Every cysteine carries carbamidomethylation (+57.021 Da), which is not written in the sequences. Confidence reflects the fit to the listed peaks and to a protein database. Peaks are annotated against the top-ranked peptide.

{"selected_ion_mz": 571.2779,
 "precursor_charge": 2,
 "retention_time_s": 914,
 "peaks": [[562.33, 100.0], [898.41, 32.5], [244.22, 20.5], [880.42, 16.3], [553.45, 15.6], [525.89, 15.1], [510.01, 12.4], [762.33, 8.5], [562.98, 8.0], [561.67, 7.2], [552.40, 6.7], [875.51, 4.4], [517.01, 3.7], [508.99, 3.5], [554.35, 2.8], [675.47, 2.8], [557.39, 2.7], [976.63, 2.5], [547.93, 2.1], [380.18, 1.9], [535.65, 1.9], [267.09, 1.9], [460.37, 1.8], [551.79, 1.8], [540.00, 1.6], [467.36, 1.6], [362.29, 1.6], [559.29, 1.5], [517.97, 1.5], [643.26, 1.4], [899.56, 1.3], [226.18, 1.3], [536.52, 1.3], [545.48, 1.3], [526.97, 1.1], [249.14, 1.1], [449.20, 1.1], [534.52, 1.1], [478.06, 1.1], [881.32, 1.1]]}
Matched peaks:
* 244.22 = y2+ +PK
* 675.47 = y6+
* 762.33 = y7+ +S
* 875.51 = y8+ +L
* 976.63 = y9+ +T
* 898.41 = b8+
* 880.42 = b8-H2O+
* 562.33 = parent-H2O++
* 899.56 = b8+ isotope
Potential peptides: {"(+27.99)-HTLSSQTDPK": "85%"}
PTMs: formylation on the N-terminus
Chemical formula: C47H76N14O19
Explained intensity: 63%
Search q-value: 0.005

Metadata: Origin (species): Verticillium longisporum. Recorded for this sample: strain: Vl43; material: culture supernatant (exoproteome); medium: simulated xylem medium; time: 4 days in test medium after 4 days pre-culture. The proteins had been digested by trypsin. Recorded with CID fragmentation (instrument: LTQ Orbitrap Velos). The fragment scans are low resolution (about ±0.5 m/z).